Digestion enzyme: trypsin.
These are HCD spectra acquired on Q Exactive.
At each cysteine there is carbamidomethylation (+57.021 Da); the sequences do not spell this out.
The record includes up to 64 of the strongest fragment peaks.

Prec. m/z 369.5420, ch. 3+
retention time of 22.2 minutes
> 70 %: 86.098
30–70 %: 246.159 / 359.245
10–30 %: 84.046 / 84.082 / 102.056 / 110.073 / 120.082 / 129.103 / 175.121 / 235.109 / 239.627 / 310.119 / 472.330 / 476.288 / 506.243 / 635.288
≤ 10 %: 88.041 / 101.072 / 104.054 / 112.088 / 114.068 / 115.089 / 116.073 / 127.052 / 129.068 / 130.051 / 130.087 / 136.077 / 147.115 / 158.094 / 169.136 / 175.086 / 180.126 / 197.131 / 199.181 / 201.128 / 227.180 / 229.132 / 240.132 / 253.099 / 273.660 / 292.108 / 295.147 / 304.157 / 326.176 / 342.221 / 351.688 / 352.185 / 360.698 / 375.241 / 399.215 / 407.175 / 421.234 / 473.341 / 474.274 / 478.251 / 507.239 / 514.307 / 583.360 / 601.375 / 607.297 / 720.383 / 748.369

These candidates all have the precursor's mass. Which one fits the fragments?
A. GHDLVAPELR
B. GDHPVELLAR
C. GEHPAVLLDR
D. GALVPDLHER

Answer: B
Ion matches (b and y): 3 for A, 11 for B, 1 for C and 3 for D.

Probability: 99%
Ions assigned: E-H2O immonium (84.046), L/I immonium (86.098), D immonium (88.041), E immonium (102.056), H immonium (110.073), R-NH3 immonium (112.088), y_1-NH3+ (158.094), PV-CO internal (169.136), y_1+ (175.121), y_3++ (180.126), PV internal (197.131), LL-CO internal (199.181), LL internal (227.180), y_2-NH3+ (229.132), y_2+ (246.159), b_3-H2O+ (292.108), b_3+ (310.119), PVE internal (326.176), y_3-NH3+ (342.221), y_3+ (359.245), b_4+ (407.175), y_4+ (472.330), a_5+ (478.251), b_5+ (506.243), y_5-H2O+ (583.360), y_5+ (601.375), b_6+ (635.288), b_7+ (748.369)